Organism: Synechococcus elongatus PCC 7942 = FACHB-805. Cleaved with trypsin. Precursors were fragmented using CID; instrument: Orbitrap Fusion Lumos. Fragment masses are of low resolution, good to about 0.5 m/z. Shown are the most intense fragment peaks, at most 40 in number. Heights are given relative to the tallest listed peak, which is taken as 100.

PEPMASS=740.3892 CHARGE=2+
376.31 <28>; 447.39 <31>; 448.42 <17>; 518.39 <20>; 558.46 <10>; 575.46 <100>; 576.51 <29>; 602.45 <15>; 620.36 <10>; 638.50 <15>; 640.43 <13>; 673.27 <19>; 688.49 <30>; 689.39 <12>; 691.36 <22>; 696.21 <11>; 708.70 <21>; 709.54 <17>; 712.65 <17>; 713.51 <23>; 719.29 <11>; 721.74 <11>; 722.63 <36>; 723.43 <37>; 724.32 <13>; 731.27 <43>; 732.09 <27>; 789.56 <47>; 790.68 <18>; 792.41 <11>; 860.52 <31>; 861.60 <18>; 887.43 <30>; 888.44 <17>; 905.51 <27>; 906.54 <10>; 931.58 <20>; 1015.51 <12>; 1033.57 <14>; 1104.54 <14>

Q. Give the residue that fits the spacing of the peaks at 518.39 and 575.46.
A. Measured gap 57.07 versus residue mass 57.02: a match to glycine (G).

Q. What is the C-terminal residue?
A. That is lysine (K).

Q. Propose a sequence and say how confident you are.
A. TDM(ox)GGAAATLGAAK(tmt)
Posterior probability: 0.99

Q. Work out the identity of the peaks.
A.
376.31,y1
447.39,y2
518.39,y3
575.46,y4
576.51,y4 M+1
620.36,b7
673.27,b8-H2O
688.49,y5
689.39,y5 M+1
691.36,b8
731.27,precursor-H2O++
789.56,y6
790.68,y6 M+1
792.41,b9
860.52,y7
861.60,y7 M+1
887.43,b10-H2O
888.44,b10-H2O M+1
905.51,b10
906.54,b10 M+1
931.58,y8
1015.51,b12-H2O
1033.57,b12
1104.54,b13

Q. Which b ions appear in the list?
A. b7, b8, b9, b10, b12 and b13.